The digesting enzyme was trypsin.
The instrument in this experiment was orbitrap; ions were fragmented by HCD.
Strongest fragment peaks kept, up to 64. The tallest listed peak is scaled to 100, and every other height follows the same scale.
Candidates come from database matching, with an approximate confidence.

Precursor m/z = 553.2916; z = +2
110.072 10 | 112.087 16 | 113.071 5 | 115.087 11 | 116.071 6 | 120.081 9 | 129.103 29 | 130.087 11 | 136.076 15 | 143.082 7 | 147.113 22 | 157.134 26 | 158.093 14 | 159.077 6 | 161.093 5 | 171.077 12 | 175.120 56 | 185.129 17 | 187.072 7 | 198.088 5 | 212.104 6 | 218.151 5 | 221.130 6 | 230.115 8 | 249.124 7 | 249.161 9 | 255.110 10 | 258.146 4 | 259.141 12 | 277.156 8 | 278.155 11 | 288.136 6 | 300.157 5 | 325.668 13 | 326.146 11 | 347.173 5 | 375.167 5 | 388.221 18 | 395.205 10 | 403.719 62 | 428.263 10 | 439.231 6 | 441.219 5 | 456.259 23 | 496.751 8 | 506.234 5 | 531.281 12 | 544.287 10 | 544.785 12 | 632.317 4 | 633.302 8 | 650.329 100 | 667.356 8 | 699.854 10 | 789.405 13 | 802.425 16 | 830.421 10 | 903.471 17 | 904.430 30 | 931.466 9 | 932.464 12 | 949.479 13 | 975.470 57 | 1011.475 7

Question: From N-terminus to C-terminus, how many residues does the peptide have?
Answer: A total of 10 residues.

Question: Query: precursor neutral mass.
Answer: Mass (neutral) 1104.569 Da, computed as (m/z − 1.00728) × 2.

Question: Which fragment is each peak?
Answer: 650.329 is y6, 403.719 is y7++, 975.470 is y9-NH3, 175.120 is y1, 904.430 is y8-NH3, 157.134 is a2, 456.259 is b4, 185.129 is b2, 903.471 is a9, 112.087 is imm R-NH3, 802.425 is a8, 136.076 is imm Y, 158.093 is y1-NH3, 325.668 is y6++, 789.405 is y7-NH3, 544.785 is p-NH3++, 259.141 is y2-NH3, 428.263 is a4, 395.205 is y7-NH3++, 544.287 is p-H2O++, 830.421 is b8, 931.466 is b9, 667.356 is b7, 633.302 is y6-NH3, 496.751 is y9++, 187.072 is int(AD), 159.077 is int(AD-CO), 212.104 is int(PGG), 439.231 is y3, 375.167 is int(PGGY), 300.157 is b3, 632.317 is y6-H2O

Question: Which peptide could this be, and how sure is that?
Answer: IADRPGGYTR
Confidence: 99%
Lower-ranked matches: none

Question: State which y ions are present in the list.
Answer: y1, y3, y6, y7 and y9.

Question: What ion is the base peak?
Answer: The peak at m/z 650.329 is y6: the last 6 residues (PGGYTR), charge 1+.

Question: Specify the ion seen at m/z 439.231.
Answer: m/z 439.231 corresponds to y3, i.e. the last 3 residues (YTR), charge 1+.

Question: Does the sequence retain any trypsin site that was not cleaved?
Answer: Zero missed sites.